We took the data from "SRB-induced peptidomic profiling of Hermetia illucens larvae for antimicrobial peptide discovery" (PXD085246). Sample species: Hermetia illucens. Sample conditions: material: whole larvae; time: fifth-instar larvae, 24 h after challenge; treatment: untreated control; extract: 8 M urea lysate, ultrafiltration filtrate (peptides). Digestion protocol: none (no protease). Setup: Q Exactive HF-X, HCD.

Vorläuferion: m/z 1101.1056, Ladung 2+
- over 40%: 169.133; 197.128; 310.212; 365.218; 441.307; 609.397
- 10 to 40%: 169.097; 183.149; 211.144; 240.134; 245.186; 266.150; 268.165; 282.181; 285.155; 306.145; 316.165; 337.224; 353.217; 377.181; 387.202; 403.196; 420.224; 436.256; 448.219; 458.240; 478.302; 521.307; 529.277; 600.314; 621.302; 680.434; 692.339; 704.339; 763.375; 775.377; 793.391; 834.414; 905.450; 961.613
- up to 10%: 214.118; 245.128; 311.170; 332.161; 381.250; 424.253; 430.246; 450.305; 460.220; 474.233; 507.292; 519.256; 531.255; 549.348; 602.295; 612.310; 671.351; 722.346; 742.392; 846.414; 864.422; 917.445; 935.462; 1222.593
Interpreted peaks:
| m/z | ion |
|---|---|
| 245.19 | y2 +LL |
| 441.31 | y4 +PV |
| 609.40 | y6 +PA |
| 680.43 | y7 +A |
| 961.61 | y10 +PIA |
| 306.15 | b3 +AAY |
| 377.18 | b4 +A |
| 448.22 | b5 +A |
| 692.34 | b7 +PF |
| 763.38 | b8 +A |
| 834.41 | b9 +A |
| 905.45 | b10 +A |
| 1222.59 | b13-H2O |
| 420.22 | a5 |
| 214.12 | int. AAA |
| 240.13 | int. AAP |
| 266.15 | int. PAP |
| 268.17 | int. APV |
| 282.18 | int. API |
| 310.21 | int. PVL |
| 311.17 | int. AAPA |
| 316.17 | int. APF |
| 353.22 | int. APIA |
| 365.22 | int. PAPV |
| 381.25 | int. APVL |
| 387.20 | int. AAPF |
| 403.20 | int. YAAP |
| 458.24 | int. PFAAA |
| 478.30 | int. PAPVL |
| 521.31 | int. PIAAPA |
| 621.30 | int. PFAAAY |
Best hit: AAYAAPFAAAYTAPIAAPAPVLL 99%
Mods: none | Molecular formula: C107H161N23O27 | Precursor error: +1.6 ppm | Backbone bonds with an ion: 12 of 22 | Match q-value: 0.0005 | Precursor neutral mass: 2200.197 Da | Order taken from the database: A1-Y3, P6-F7, Y11-A13, P14-A16, P18-A19, P20-V21